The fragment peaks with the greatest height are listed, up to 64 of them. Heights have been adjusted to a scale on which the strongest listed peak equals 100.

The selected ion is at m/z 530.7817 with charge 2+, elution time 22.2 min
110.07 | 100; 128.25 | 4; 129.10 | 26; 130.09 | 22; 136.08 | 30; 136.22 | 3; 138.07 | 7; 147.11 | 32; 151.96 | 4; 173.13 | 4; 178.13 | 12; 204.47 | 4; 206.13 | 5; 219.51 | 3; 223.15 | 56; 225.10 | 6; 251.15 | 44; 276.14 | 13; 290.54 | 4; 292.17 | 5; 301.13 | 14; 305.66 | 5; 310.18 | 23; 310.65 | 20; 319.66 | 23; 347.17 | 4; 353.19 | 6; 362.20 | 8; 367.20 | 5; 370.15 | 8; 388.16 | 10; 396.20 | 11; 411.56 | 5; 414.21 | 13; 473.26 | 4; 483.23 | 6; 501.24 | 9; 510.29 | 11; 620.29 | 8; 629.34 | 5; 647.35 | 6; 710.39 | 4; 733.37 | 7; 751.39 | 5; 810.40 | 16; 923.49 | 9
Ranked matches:
#1 HLYHSLYK - 99%
Molecular formula: C51H73N13O12
Precursor mass error: -1.2 ppm
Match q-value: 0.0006
Protein: Ribosomal protein L19 (DASC09_034210, A0AAV5QN92)
Position in protein: 130-137
Fragment annotation: [(147.11, "y_1"), (310.18, "y_2"), (510.29, "y_4"), (647.35, "y_5"), (251.15, "b_2"), (414.21, "b_3"), (276.14, "b_4 2+"), (319.66, "b_5 2+"), (751.39, "b_6"), (129.10, "y_1-H2O"), (130.09, "y_1-NH3"), (292.17, "y_2-H2O"), (629.34, "y_5-H2O"), (396.20, "b_3-H2O"), (620.29, "b_5-H2O"), (310.65, "b_5-H2O 2+"), (733.37, "b_6-H2O"), (223.15, "a_2"), (225.10, "internal-HS"), (301.13, "internal-YH"), (370.15, "internal-YHS-H2O"), (388.16, "internal-YHS"), (501.24, "internal-LYHS"), (110.07, "imm. H"), (136.08, "imm. Y")]

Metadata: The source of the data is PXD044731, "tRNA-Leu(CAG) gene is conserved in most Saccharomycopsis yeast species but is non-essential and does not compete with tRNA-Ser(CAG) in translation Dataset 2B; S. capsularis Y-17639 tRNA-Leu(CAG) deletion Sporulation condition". Source organism: Saccharomycopsis capsularis. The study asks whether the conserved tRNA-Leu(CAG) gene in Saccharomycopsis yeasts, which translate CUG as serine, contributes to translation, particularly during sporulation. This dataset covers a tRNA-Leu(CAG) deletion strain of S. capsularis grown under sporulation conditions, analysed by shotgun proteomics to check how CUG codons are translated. Sample conditions: strain: NRRL Y-17639; genotype: tRNA-Leu(CAG) deletion; material: cells; treatment: sporulation condition; medium: YM agar; time: 24 days at 25 °C. The proteins were cleaved with trypsin. Acquired on Q Exactive with HCD.